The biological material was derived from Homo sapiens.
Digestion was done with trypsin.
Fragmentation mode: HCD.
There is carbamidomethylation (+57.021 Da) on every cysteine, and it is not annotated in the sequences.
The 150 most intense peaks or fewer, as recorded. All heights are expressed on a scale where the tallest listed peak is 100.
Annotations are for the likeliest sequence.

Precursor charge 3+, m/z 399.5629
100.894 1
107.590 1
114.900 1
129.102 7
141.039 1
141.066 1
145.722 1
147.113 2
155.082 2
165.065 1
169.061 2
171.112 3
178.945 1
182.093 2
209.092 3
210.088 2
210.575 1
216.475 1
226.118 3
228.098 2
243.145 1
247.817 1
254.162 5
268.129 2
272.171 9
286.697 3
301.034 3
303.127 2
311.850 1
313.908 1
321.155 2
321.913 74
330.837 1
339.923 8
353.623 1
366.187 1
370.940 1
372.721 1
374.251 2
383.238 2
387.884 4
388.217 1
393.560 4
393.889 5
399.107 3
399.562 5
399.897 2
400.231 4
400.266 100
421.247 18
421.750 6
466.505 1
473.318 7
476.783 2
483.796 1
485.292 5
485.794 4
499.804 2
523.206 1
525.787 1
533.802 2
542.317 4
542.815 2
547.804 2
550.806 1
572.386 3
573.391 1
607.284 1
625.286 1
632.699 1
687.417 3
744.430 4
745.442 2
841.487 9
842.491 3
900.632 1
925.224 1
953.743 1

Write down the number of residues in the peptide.
Number of residues: 11.

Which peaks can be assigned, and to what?
ion	m/z
y1	147.11
y3	374.25
y4	473.32
y5	572.39
y5(2+)	286.70
y6	687.42
y7	744.43
y7(2+)	372.72
y8	841.49
y8(2+)	421.25
y9(2+)	485.29
y10(2+)	542.32
b2	228.10
b6	625.29
b10(2+)	525.79
y1-18	129.10
y9-17(2+)	476.78
y10-17(2+)	533.80
b2-18	210.09
b6-18	607.28
prec-18(3+)	393.56
prec-17(3+)	393.89
prec(3+)	399.56
prec(3+) iso1	399.90
y8(2+) iso1	421.75
y9(2+) iso1	485.79
y10(2+) iso1	542.82
y5 iso1	573.39
y8 iso1	842.49

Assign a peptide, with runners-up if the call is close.
(ac)-ANKPGDVVRAK (99%)

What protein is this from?
Cytosol aminopeptidase (LAP3, P28838), residues 343 to 353.